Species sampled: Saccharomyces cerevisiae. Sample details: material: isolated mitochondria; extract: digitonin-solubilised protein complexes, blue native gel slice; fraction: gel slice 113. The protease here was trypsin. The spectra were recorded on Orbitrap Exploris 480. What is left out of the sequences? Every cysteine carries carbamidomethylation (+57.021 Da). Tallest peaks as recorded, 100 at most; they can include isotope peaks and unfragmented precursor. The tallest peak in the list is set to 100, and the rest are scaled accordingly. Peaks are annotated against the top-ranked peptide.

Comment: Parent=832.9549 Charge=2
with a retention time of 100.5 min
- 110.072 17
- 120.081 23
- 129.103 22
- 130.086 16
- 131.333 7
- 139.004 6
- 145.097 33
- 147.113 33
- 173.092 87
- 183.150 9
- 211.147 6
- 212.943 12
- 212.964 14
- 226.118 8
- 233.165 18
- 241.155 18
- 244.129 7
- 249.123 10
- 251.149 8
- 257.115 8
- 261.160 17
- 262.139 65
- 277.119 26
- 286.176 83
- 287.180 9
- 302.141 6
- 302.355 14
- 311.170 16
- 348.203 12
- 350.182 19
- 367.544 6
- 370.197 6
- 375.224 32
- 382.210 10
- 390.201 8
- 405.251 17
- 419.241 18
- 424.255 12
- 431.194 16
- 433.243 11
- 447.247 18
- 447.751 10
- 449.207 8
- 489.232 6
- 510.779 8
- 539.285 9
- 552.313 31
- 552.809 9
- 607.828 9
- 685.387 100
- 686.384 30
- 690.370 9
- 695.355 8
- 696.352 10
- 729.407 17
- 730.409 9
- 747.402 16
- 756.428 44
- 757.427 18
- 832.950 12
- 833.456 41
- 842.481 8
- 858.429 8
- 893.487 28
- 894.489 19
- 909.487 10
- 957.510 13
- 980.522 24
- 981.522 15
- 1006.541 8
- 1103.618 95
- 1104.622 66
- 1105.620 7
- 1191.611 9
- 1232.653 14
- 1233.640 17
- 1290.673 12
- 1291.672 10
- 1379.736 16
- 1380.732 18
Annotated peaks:
147.113,y1
262.139,y2
375.224,y3
685.387,y6
756.428,y7
893.487,y8
447.247,y8++
1103.618,y10
552.313,y10++
1232.653,y11
1379.736,y12
690.370,y12++
173.092,b2
286.176,b3
433.243,b4
909.487,b8
980.522,b9
539.285,b10++
1191.611,b11
1290.673,b12
129.103,y1-H2O
130.086,y1-NH3
244.129,y2-H2O
370.197,y7-NH3++
607.828,y11-H2O++
145.097,a2
405.251,a4
832.950,parent++
233.165,IF-CO internal
249.123,FE-CO internal
251.149,LH internal
261.160,IF internal
277.119,FE internal
311.170,PNV internal
348.203,PLH internal
382.210,APNV internal
390.201,IFE internal
419.241,PLHA internal
424.255,PNVI internal
110.072,Imm-H
120.081,Imm-F
287.180,b3 iso1
447.751,y8++ iso1
686.384,y6 iso1
757.427,y7 iso1
894.489,y8 iso1
981.522,b9 iso1
1104.622,y10 iso1
1105.620,y10 iso2
1291.672,b12 iso1
1380.732,y12 iso1
Best match: TAIFEPLHAPNVIDK
Probability correct: 99%
Other candidates: -
Modifications: none
Chemical formula: C77H121N19O22
Calculated mass: 1663.8934 Da
Precursor error: +1.1 ppm
Backbone bonds with an ion: 12 of 14
From protein: L-lactate dehydrogenase (cytochrome) (CYB2, P00175)
Protein's organism: Saccharomyces cerevisiae
Measured neutral mass: 1663.895 Da
Peptide ends: one end was not made by the enzyme
Stretches of unproven order: T1-A2, P6-L7